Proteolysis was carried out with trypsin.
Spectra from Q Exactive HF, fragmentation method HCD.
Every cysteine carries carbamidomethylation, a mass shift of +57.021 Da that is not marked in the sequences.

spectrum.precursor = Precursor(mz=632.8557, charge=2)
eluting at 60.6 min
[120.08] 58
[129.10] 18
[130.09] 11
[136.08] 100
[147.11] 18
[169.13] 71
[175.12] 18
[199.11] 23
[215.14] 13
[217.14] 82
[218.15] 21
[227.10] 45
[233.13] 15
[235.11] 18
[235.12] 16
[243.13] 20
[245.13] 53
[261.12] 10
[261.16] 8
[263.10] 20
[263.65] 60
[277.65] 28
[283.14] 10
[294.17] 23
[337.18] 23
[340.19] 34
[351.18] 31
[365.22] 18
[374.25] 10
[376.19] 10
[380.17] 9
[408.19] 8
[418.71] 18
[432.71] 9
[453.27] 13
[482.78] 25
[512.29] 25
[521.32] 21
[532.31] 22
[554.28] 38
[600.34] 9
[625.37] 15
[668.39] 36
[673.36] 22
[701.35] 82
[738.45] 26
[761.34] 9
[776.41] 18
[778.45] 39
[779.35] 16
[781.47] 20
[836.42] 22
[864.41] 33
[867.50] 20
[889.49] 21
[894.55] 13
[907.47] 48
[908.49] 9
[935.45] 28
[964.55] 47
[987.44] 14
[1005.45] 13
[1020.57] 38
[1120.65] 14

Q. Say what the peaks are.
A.
120.08  F immonium
129.10  y1-H2O
130.09  y1-NH3
147.11  y1
217.14  a2
218.15  y2
245.13  b2
376.19  internal EFV
532.31  y5
778.45  y7
1020.57  y9

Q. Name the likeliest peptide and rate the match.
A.
  LMLEFVSNIAK, 99%